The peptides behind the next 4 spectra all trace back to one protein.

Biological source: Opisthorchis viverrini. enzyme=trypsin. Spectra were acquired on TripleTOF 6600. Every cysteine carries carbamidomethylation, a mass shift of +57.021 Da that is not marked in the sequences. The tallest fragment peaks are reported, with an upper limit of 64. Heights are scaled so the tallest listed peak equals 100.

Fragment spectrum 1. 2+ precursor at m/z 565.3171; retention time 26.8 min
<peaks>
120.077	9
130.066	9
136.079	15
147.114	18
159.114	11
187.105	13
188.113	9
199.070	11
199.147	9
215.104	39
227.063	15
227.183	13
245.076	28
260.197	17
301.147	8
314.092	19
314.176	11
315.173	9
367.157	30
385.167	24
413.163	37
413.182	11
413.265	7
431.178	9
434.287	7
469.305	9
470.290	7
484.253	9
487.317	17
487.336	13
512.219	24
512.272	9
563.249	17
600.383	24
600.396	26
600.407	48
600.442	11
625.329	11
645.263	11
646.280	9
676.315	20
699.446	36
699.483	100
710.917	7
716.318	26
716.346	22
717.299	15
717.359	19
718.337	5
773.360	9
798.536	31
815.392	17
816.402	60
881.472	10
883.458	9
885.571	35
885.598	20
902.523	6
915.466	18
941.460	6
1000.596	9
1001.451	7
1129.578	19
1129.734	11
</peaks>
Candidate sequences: {"EDSVVIQVLK": "fairly confident, 90%"}
Peak labels: 147.114 y1, 260.197 y2, 487.317 y4, 600.407 y5, 699.483 y6, 798.536 y7, 885.571 y8, 1000.596 y9, 245.076 b2, 431.178 b4, 470.290 y4-NH3, 434.287 y8-H2O^2, 227.063 b2-H2O, 413.163 b4-H2O, 625.329 b6-H2O

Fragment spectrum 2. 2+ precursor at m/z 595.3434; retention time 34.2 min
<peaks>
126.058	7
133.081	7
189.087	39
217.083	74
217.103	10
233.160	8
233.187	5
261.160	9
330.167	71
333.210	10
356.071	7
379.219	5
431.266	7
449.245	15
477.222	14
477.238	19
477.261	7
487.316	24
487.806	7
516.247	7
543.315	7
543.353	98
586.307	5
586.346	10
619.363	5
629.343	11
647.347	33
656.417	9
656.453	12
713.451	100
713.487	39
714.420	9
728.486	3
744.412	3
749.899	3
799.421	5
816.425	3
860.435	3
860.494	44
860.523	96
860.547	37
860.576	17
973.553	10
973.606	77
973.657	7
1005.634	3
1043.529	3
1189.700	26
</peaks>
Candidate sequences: {"SELFGIPISVK": "confident, 99%"}
Peak labels: 333.210 y3, 543.353 y5, 713.451 y7, 860.523 y8, 973.606 y9, 487.316 y9^2, 217.083 b2, 330.167 b3, 477.238 b4, 647.347 b6, 543.315 y10-NH3^2, 516.247 b5-H2O, 189.087 a2, 449.245 a4, 586.346 precursor-H2O^2, 261.160 internal-LF, 431.266 internal-LFGI

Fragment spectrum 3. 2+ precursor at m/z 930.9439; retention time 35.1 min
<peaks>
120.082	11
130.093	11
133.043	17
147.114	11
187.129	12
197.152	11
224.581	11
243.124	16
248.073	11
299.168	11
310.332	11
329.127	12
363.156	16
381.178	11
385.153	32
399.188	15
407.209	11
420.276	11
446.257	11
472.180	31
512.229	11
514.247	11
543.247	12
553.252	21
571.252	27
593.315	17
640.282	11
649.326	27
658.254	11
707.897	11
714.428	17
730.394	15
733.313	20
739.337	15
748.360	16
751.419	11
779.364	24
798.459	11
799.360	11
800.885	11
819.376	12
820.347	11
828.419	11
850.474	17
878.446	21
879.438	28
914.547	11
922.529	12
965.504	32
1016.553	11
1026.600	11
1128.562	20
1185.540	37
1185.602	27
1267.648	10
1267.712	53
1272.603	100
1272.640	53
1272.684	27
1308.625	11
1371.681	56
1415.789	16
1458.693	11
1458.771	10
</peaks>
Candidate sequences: {"ELCSVSGYDVTFGLWK": "confident, 99%"}
Peak labels: 147.114 y1, 751.419 y6, 850.474 y7, 965.504 y8, 1128.562 y9, 1185.602 y10, 1272.640 y11, 1371.681 y12, 1458.693 y13, 733.313 b7, 800.885 y14-H2O^2, 385.153 b3-H2O, 472.180 b4-H2O, 571.252 b5-H2O, 120.082 imm(F), 133.043 imm(C(cam))

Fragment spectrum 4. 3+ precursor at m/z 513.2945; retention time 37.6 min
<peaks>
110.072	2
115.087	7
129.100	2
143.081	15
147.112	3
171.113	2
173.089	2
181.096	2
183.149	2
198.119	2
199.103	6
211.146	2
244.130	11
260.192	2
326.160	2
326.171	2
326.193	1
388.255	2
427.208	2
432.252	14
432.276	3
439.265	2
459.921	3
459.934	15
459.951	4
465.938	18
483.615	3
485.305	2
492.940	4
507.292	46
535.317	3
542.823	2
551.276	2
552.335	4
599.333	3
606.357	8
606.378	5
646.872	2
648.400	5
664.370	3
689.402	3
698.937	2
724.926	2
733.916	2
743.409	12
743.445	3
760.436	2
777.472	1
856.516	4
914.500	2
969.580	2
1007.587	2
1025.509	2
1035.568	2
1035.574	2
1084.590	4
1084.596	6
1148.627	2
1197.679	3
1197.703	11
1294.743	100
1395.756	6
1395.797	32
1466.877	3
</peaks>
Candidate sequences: {"AATPLDLLHAFQLK": "confident, 99%"}
Peak labels: 147.112 y1, 260.192 y2, 388.255 y3, 535.317 y4, 606.357 y5, 743.409 y6, 856.516 y7, 969.580 y8, 485.305 y8^2, 1084.596 y9, 1197.703 y10, 1294.743 y11, 432.252 y11^3, 1395.797 y12, 465.938 y12^3, 733.916 y13^2, 143.081 b2, 244.130 b3, 689.402 y12-H2O^2, 724.926 y13-H2O^2, 551.276 b6-H2O, 664.370 b7-H2O, 914.500 b9-H2O, 115.087 a2, 507.292 precursor-H2O^3, 173.089 internal-AT, 326.171 internal-PLD, 552.335 internal-PLDLL, 110.072 imm(H)

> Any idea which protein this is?
Amidase (X801_01504, A0A1S8X833).

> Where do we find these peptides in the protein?
AATPLDLLHAFQLK (52-65), SELFGIPISVK (100-110), ELCSVSGYDVTFGLWK (111-126), EDSVVIQVLK (134-143).

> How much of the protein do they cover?
The coverage comes to 51 of 553 residues, or 9%.